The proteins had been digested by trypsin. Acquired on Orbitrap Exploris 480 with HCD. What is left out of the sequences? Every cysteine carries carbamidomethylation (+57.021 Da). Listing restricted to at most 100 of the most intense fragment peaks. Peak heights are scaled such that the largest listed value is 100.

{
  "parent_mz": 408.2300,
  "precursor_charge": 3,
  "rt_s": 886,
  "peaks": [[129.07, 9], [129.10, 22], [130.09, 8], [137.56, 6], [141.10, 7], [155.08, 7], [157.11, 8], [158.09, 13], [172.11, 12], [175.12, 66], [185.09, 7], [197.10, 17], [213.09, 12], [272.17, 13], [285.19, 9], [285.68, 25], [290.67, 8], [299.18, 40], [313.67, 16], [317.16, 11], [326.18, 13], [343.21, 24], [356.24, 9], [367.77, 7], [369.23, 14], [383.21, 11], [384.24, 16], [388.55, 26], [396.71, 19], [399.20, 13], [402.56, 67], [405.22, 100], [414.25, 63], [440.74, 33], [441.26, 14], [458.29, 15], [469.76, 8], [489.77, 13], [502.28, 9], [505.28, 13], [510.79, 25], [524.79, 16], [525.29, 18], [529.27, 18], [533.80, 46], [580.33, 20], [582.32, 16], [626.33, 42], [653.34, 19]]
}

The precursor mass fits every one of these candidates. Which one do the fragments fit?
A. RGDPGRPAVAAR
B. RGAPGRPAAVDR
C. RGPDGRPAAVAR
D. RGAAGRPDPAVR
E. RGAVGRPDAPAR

(E)

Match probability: 99%
Matched peaks:
129.07: int(GA)
157.11: y1-H2O
158.09: y1-NH3
172.11: y3^2
175.12: y1
185.09: int(PD-CO)
197.10: b2-NH3
213.09: int(PD)
290.67: b6-NH3^2
299.18: b6^2
313.67: y6^2
326.18: y3-NH3
343.21: y3
356.24: a4
383.21: y7-NH3^2
384.24: b4
396.71: b8-NH3^2
402.56: precursor-NH3^3
405.22: b8^2
414.25: y4
440.74: b9^2
441.26: b5
469.76: y9^2
505.28: y10^2
524.79: b11^2
525.29: y11-NH3^2
529.27: y5
533.80: y11^2
580.33: b6-NH3
626.33: y6